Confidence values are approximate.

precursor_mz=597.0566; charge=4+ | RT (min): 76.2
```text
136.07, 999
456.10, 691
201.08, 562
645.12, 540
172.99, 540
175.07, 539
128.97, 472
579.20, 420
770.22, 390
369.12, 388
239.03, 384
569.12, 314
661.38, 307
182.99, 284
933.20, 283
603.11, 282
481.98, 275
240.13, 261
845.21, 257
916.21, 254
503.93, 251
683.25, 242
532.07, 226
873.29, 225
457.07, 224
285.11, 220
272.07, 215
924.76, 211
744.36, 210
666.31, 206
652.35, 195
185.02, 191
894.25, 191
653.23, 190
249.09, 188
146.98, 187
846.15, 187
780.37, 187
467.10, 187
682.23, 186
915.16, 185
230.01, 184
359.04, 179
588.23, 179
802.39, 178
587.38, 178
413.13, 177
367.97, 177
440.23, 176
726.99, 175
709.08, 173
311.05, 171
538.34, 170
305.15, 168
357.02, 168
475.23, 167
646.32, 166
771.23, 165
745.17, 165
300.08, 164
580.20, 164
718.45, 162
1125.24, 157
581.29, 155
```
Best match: QKAPLASFNHSSALYSNLSGHR
Estimated probability: 99%
Not ruled out: none close
PTMs: none; Formula: C104H161N33O32; Mass error: -0.5 ppm; Bonds covered: 11 of 21; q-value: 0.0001; Protein match: Synemin (SYNM, O15061); Protein positions: 361-382; Precursor neutral mass: 2384.197 Da; Order taken from the database: Q1-K2, A3-L5, F8-L14, G20-H21
Ions assigned: {"b2²⁺": 128.97, "Imm-Y": 136.07, "y1": 175.07, "y3²⁺": 185.02, "b2-H2O": 239.03, "y5²⁺": 285.11, "a3": 300.08, "b6²⁺": 305.15, "b3-NH3": 311.05, "y3": 369.12, "y4": 456.10, "y4 isotope": 457.07, "y8²⁺": 467.10, "b5": 538.34, "y5": 569.12, "b13-H2O²⁺": 661.38, "y6": 683.25, "b14²⁺": 726.99, "y7": 770.22, "y7 isotope": 771.23, "y15²⁺": 845.21, "y8": 933.20}

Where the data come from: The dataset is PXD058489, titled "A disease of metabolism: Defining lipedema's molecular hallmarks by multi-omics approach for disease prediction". Organism of origin: Homo sapiens. Experimental condition: run type: fraction series; material: subcutaneous adipose tissue; fraction: gel slice 1. The proteins underwent trypsin digestion. Mass spectrometer: Orbitrap Fusion Lumos. Fragment tolerance: 0.5 m/z.